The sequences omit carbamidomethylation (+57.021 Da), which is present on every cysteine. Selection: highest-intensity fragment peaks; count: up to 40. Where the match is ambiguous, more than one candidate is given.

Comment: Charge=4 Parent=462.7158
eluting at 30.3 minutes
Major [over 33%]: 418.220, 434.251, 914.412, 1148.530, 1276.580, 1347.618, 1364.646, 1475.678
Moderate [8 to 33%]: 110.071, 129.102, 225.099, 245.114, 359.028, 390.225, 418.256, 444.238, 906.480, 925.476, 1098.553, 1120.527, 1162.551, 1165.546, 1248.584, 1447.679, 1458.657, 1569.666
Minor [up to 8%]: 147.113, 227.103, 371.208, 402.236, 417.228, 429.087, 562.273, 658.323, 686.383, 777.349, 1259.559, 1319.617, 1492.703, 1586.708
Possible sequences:
  VYRDENHPHQAQQPE | secure, 99%
Modified residues: none; Formula: C78H114N26O27; Monoisotopic mass: 1846.8347 Da; Bonds covered: 7 of 14; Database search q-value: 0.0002; Measured neutral mass: 1846.834 Da
Ions assigned:
- 1347.62: b11+
- 1276.58: b10+
- 1475.68: b12+
- 1148.53: b9+
- 914.41: b7+
- 1120.53: a9+
- 110.07: imm H
- 1447.68: a12+
- 245.11: y2+
- 1458.66: b12-NH3+
- 1248.58: a10+
- 1319.62: a11+
- 777.35: b6+
- 1586.71: b13-NH3+
- 227.10: y2-H2O+
- 562.27: int. PHQAQ
- 1259.56: b10-NH3+

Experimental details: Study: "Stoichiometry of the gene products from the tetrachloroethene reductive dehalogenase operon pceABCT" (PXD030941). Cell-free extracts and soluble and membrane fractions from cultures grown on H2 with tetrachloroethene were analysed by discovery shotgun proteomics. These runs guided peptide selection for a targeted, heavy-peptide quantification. The protease used was trypsin. Instrument used: Orbitrap Exploris 480.